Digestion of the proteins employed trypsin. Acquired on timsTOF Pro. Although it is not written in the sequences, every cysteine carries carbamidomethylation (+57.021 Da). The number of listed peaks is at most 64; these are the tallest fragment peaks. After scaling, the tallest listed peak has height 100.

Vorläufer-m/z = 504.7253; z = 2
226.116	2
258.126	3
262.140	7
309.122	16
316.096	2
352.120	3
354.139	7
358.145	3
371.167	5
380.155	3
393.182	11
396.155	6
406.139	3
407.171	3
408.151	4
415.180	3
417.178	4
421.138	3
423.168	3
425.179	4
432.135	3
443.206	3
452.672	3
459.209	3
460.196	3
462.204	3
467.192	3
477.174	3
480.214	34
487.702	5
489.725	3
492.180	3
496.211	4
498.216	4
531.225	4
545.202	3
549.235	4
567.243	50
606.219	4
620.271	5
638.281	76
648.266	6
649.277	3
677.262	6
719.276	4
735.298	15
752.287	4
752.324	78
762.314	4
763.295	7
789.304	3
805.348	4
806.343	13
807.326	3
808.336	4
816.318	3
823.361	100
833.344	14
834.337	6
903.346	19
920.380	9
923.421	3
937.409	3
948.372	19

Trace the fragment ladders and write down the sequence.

Precursor m/z 504.7253, charge 2+, neutral mass 1007.436 Da.

y series, read from the C-terminus, starting from water plus a proton (19.018):
y2 262.140: +243.122 = a gap (could be D + K, or R + S, in either order)
y4 480.214: +218.074 = a gap (could be A + M(+15.99), or M + S, in either order)
y5 567.243: +87.029 = S
y6 638.281: +71.038 = A
y7 752.324: +114.043 = N
y8 823.361: +71.037 = A
y9 937.409: +114.048 = N
From: last y ion; to: whole peptide (MH+); difference: 71.03 = A

Combined: ANANAS[gap 218.074][gap 243.122]. These steps give only the mass of each gap.

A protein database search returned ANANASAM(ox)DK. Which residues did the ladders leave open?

Gap 218.074 -> AM(ox) (218.073)
Gap 243.122 -> DK (243.122)
The peptide's calculated mass is 1007.434 Da.

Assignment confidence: very high, 99%
Assignments:
* 823.361 = y8
* 752.324 = y7
* 638.281 = y6
* 567.243 = y5
* 480.214 = y4
* 735.298 = y7-NH3
* 920.380 = y9-NH3
* 262.140 = y2
* 354.139 = b4-NH3
* 371.167 = b4
* 620.271 = y6-H2O
* 805.348 = y8-H2O
* 549.235 = y5-H2O
* 496.211 = precursor-NH3²⁺
* 425.179 = b5-NH3
* 462.204 = y4-H2O
* 421.138 = internal-SAM(ox)D
* 937.409 = y9
* 460.196 = y9-H2O²⁺